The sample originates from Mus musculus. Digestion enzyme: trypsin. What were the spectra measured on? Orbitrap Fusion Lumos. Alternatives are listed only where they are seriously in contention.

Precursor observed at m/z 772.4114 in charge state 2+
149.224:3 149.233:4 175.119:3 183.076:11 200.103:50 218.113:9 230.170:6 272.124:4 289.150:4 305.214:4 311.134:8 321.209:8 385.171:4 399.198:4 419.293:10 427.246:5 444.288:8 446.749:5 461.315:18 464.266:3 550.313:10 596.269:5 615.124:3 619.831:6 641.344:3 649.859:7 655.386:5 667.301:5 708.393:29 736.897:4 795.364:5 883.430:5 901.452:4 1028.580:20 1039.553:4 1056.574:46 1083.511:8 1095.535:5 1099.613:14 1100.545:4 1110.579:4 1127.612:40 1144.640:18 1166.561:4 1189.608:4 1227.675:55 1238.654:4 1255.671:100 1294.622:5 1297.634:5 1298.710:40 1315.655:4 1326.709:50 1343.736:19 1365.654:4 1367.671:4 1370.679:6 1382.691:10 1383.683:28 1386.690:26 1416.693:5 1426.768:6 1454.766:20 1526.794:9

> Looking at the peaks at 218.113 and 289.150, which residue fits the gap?
The distance between the peaks is 71.037, which fits the residue mass of alanine (A), 71.037.

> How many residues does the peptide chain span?
It contains 13 residues.

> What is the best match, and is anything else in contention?
(+304.21)-RPGGPTGEAQAQA
Estimated probability: 99%

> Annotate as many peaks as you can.
200.103 y2-H2O
218.113 y2
272.124 y3-NH3
289.150 y3
305.214 tag ion
385.171 PTGE internal
399.198 y4-H2O
427.246 b6-NH3 2+
461.315 b1
464.266 b7 2+
619.831 b10-NH3 2+
655.386 b4-NH3
1028.580 a8
1039.553 b8-NH3
1056.574 b8
1083.511 y12
1099.613 a9
1110.579 b9-NH3
1127.612 b9
1227.675 a10
1238.654 b10-NH3
1255.671 b10
1298.710 a11
1326.709 b11
1426.768 a12
1454.766 b12

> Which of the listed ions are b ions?
b1, b7, b8, b9, b10, b11 and b12.

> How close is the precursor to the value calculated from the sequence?
The deviation from the calculated m/z of 772.4110 is +0.5 ppm.

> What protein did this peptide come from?
LLGL scribble cell polarity complex component 2 (Llgl2, Q3TJ91), residues 668 to 680.